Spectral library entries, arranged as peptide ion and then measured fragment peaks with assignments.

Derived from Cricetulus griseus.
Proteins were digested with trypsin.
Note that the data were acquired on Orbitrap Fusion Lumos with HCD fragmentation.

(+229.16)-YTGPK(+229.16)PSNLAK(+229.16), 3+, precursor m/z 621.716
120.0808 0.05
155.1259 0.06
173.1492 0.04
175.1187 0.05
175.1563 0.05
178.2616 0.70
186.1528 0.04
188.1596 0.06
226.1190 0.04
229.1665 0.05
230.1702 1.00 intact tag
248.1808 0.74
255.1978 0.04
293.4614 0.04
301.2445 0.06
311.8096 0.04
315.2595 0.05
329.2390 0.08
338.8741 0.04
343.2550 0.10
365.2396 0.06 a1
376.2765 0.18 y1
393.2339 0.14 b1
400.2756 0.19
424.2699 0.05
447.3127 0.09 y2
447.6148 0.04
494.2814 0.06 b2
499.3447 0.12
500.3484 0.13
503.3102 0.09 b5^2
513.9660 0.04
515.3013 0.07
529.3557 0.05
544.3657 0.13
545.3690 0.15
561.3587 0.04
604.4066 0.04
607.0424 0.04
615.7095 0.06 prec-H2O^3
629.3587 0.04
685.4329 0.08 y9^2
686.2765 0.04
708.9160 0.04 b9^2
709.3791 0.05
711.3948 0.09
735.4548 0.04
735.9561 0.14 y10^2
742.4647 0.10
743.4694 0.18
808.4668 0.10
817.4874 0.13
841.4962 0.05 y6-NH3
842.5409 0.05
844.4989 0.05
853.0042 0.11
853.5045 0.26
855.0074 0.26
858.5239 0.25 y6
899.5706 0.04
1462.8719 0.07
1548.8624 0.05
1552.9001 0.06
1554.8788 0.09
Match probability: 98%

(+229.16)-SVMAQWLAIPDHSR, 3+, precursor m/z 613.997
120.0808 0.10
159.0916 0.76 imm. W
175.1189 0.13 y1
178.2572 0.08
178.2638 0.13
187.0865 0.04
200.1029 0.03 internal-AQ
230.1701 0.30 intact tag
248.1808 0.06
262.1509 0.04 y2
272.1755 0.05 internal-WL-CO
273.2123 0.07
300.1711 0.04 internal-WL
306.1484 0.09 y5^2
309.6776 0.04
311.6355 0.03
314.6938 0.05
315.2594 0.06
317.2023 0.07 b1
343.2547 0.09
350.1461 0.05 internal-PDH
370.2103 0.15
376.2762 0.15
382.1843 0.04 y3-NH3
388.2762 0.05 a2
399.2097 0.53 y3
405.7280 0.18
416.2702 0.20 b2
441.2465 0.09
444.3014 0.09
459.3124 0.08
466.7464 0.05
473.3283 0.12
474.2945 0.04
489.3600 0.04
494.2067 0.04
514.2371 0.05 y4
519.3155 0.04 a3
547.3111 0.41 b3
572.3970 0.05
590.3533 0.04 a4
593.2786 0.04 y5-H2O
594.2627 0.12 y5-NH3
611.2892 0.46 y5
611.3530 0.07
618.3478 0.39 b4
635.3745 0.13
657.4124 0.03
669.4131 0.11
718.4114 0.14 a5
724.3731 0.12 y6
734.4429 0.07
746.4065 1.00 b5
776.4724 0.04
795.4102 0.36 y7
800.4528 0.05
801.4571 0.05
803.4282 0.05
904.4904 0.07 a6
908.4944 0.14 y8
932.4851 0.22 b6
1045.5687 0.04 b7
1094.5735 0.05 y9
1116.6068 0.03 b8
Match probability: 99%

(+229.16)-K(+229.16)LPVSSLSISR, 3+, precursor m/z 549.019
158.0925 0.12 y1-NH3
169.1337 0.11 internal-PV-CO
173.1286 0.06 internal-SL-CO
175.1191 0.41 y1
178.2581 0.07
197.1286 0.05 internal-PV
201.1235 0.06 internal-SL
230.1704 0.50 intact tag
245.1247 0.17 y2-NH3
247.1970 0.06
248.1810 0.09
262.1513 0.07 y2
270.1451 0.06
280.2206 0.60
294.2181 0.68 b1^2
336.7629 0.83
350.7606 0.62 b2^2
357.1778 0.06
377.2921 0.06
399.2866 0.09 b3^2
429.3025 0.07
431.3034 0.08
433.3095 0.15
434.8230 0.34
448.8205 0.25 b4^2
462.2674 0.13 y4
478.3399 0.06
492.3371 0.23 b5^2
521.8557 0.12
526.8480 0.16 b6-H2O^2
535.8533 0.48 b6^2
543.0158 0.17 prec-H2O^3
544.3885 0.07
546.3945 0.11
575.3514 0.08 y5
578.3978 0.15
583.3893 0.07 b7-H2O^2
587.4288 0.23 b1
592.3951 0.29 b7^2
621.9140 0.06
626.9057 0.33 b8-H2O^2
635.9111 0.47 b8^2
662.3838 0.17 y6
683.4473 0.05 b9-H2O^2
700.5130 0.11 b2
708.4430 0.09
731.4054 0.06 y7-H2O
735.4574 0.05
735.9598 0.06
736.4632 0.06
736.9598 0.07
743.9619 0.37
744.4636 0.50
744.9635 0.54
745.9656 0.79
749.4156 0.59 y7
848.4843 0.19 y8
927.5267 0.10 y9-H2O
945.5367 1.00 y9
1058.6210 0.25 y10
1328.7892 0.12
1332.7919 0.13
1334.8076 0.07
1336.8038 0.22
Match probability: 99%

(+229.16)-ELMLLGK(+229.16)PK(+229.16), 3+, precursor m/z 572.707
173.1495 0.06
175.1563 0.05
178.2627 0.16
186.1529 0.05
188.1596 0.06
230.1702 1.00 intact tag
245.1319 0.05 internal-LM
248.1808 0.06
313.2438 0.04
329.2388 0.04
331.2182 0.15 a1
359.2133 0.38 b1
376.2765 0.17 y1
415.2863 0.07 internal-GK(+229.16)
444.3061 0.18 y4^2
472.2968 0.29 b2
473.3284 0.96 y2
500.8503 0.12 y5^2
510.8206 0.04
511.3208 0.07
524.3481 0.05
528.3709 0.06 internal-LGK(+229.16)
540.3335 0.04
557.3919 0.12 y6^2
575.3422 0.04 a3
603.3375 0.41 b3
608.3989 0.14
622.3963 0.20 b7^2
623.4124 0.08
679.4537 0.15 y8^2
679.9229 0.04
688.4267 0.06 a4
694.4528 0.05
695.4552 0.06
716.4214 0.35 b4
730.4835 0.06
732.4904 0.06
733.4899 0.08
743.9738 0.12
771.4809 0.05
772.4915 0.09
779.4913 0.24
779.9935 0.52
780.4938 0.56
781.4973 0.78
829.5056 0.17 b5
843.5675 0.04
845.5745 0.05
846.5737 0.07
885.5791 0.04
886.5269 0.10 b6
887.6079 0.21 y4
903.5535 0.14
1000.6913 0.14 y5
1085.6592 0.05
1086.6600 0.08
1087.6635 0.09
1089.6696 0.13
1113.7765 0.07 y6
1399.8496 0.08
1401.8533 0.08
1403.8521 0.08
1405.8673 0.09
1407.8671 0.15
Match probability: 99%